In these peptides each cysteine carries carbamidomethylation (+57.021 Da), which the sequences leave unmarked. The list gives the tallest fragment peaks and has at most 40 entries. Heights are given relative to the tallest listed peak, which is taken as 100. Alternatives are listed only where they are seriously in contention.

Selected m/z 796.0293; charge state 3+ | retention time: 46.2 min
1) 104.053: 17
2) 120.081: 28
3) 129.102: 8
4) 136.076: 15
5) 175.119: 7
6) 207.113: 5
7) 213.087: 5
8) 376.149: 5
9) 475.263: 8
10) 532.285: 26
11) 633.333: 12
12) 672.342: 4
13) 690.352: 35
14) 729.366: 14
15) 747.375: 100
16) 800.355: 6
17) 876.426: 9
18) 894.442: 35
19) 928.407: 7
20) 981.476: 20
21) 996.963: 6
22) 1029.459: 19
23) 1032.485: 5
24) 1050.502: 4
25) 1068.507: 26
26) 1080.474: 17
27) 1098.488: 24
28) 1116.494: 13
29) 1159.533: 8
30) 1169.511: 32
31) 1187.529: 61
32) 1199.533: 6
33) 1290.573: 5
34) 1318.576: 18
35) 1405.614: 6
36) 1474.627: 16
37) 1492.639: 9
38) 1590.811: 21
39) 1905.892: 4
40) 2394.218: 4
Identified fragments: immonium M at 104.053, immonium F at 120.081, immonium Y at 136.076, y1 at 175.119, b2-18 at 213.087, b3-18 at 376.149, y5 at 475.263, y6 at 532.285, y7 at 633.333, y8-18 at 672.342, y8 at 690.352, y9-18 at 729.366, y9 at 747.375, b6 at 800.355, y10-18 at 876.426, y10 at 894.442, b7 at 928.407, y11 at 981.476, y20(2+) at 996.963, b8 at 1029.459, y12-18 at 1050.502, y12 at 1068.507, b9-18 at 1098.488, b9 at 1116.494, a10 at 1159.533, b10-18 at 1169.511, b10 at 1187.529, a11 at 1290.573, b11 at 1318.576, b12 at 1405.614, b13-18 at 1474.627, b13 at 1492.639, y19 at 1905.892
Assignment: (+42.01)-TSYSYRQTSAMSSFGGTGGGSVR
Estimated probability: 0.99
Close rivals: nothing close
Modifications: acetylation on the N-terminus
Elemental formula: C99H152N30O37S
Calculated monoisotopic mass: 2385.0655 Da
Precursor mass error: +0.2 ppm
Intensity explained: 90%
Bonds covered: 16 of 22
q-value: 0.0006
Organism: Mus musculus
Neutral mass: 2385.066 Da
Residues the ladder does not order: T1-Y3, Y5-R6, G19-V22

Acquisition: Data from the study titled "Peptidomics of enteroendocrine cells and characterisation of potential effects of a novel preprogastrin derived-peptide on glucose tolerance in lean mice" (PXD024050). Taxon: Mus musculus. Proteins were proteolysed with trypsin. The experiment used Q Exactive as its mass spectrometer.